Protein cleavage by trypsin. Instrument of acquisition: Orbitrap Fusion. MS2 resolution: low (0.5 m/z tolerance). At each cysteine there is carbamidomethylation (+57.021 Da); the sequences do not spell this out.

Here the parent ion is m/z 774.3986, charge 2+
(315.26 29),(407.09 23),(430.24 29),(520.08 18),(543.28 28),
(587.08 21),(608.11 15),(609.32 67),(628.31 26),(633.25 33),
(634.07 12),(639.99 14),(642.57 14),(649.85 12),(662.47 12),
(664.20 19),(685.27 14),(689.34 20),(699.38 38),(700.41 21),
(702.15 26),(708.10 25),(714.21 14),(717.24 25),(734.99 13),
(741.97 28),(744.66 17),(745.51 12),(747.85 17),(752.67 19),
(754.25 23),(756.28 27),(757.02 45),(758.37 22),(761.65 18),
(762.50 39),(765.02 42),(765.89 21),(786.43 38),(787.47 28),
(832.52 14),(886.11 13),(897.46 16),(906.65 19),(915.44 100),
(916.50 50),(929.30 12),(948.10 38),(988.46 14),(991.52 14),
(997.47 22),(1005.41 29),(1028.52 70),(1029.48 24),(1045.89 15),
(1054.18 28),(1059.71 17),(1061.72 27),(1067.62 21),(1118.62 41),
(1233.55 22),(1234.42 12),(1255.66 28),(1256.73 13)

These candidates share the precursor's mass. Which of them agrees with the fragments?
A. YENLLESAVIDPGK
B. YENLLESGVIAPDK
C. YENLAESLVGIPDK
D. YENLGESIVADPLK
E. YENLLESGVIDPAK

Pick E, YENLLESGVIDPAK. Matched ions (b and y): 10 for A, 16 for B, 5 for C, 9 for D and 18 for E.

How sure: 99%
Peak annotations:
| m/z | ion |
|---|---|
| 315.26 | y3+ |
| 407.09 | b3+ |
| 430.24 | y4+ |
| 520.08 | b4+ |
| 543.28 | y5+ |
| 628.31 | y12++ |
| 633.25 | b5+ |
| 634.07 | b5+ isotope |
| 699.38 | y7+ |
| 700.41 | y7+ isotope |
| 762.50 | b6+ |
| 765.02 | p-H2O++ |
| 786.43 | y8+ |
| 897.46 | y9-H2O+ |
| 915.44 | y9+ |
| 916.50 | y9+ isotope |
| 988.46 | b9-NH3+ |
| 1005.41 | b9+ |
| 1028.52 | y10+ |
| 1029.48 | y10+ isotope |
| 1118.62 | b10+ |
| 1233.55 | b11+ |
| 1234.42 | b11+ isotope |
| 1255.66 | y12+ |
| 1256.73 | y12+ isotope |